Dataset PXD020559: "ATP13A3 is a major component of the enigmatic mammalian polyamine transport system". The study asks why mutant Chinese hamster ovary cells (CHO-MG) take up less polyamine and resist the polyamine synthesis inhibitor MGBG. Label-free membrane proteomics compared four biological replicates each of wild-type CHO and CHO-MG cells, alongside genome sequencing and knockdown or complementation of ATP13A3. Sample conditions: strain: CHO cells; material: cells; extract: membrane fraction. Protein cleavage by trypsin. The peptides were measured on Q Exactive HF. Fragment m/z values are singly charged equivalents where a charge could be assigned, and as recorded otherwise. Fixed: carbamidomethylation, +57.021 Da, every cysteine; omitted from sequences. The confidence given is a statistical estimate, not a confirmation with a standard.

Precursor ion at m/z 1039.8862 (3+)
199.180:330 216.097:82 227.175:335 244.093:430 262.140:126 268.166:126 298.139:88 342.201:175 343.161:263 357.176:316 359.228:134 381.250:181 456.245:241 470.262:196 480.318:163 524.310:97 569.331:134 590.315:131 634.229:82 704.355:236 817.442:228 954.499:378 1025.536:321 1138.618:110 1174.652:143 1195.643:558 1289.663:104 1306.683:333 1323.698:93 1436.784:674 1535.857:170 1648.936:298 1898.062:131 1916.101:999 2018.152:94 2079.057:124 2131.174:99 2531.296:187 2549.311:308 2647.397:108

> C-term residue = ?
Lysine [K].

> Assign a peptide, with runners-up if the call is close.
#1 ILDQVSDTDNTPGLLVLQGLAHLNTGAVDK (confident, 99%)

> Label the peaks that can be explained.
y2 (262.140) | y6 (590.315) | y7 (704.355) | y8 (817.442) | y9 (954.499) | y10 (1025.536) | y11 (1138.618) | y12 (1195.643) | y13 (1323.698) | y14 (1436.784) | y15 (1535.857) | y16 (1648.936) | y19 (1916.101) | y21 (2131.174) | y25 (2549.311) | b2 (227.175) | b3 (342.201) | b4 (470.262) | b5 (569.331) | y13-NH3 (1306.683) | y19-H2O (1898.062) | y25-H2O (2531.296) | a2 (199.180) | internal-NT (216.097) | internal-DQ (244.093) | internal-PGL (268.166) | internal-DQV (343.161) | internal-LDQ (357.176) | internal-PGLL (381.250) | internal-LDQV (456.245) | internal-PGLLV (480.318)

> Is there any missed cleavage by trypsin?
No site was missed.

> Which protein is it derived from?
Superkiller complex protein 3 (Ttc37, G3H761), residues 375 to 404 (shared; other genes: 1).

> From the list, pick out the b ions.
b2, b3, b4 and b5.

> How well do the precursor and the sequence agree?
Taking 1039.8857 as the calculated m/z, the error equals +0.5 ppm.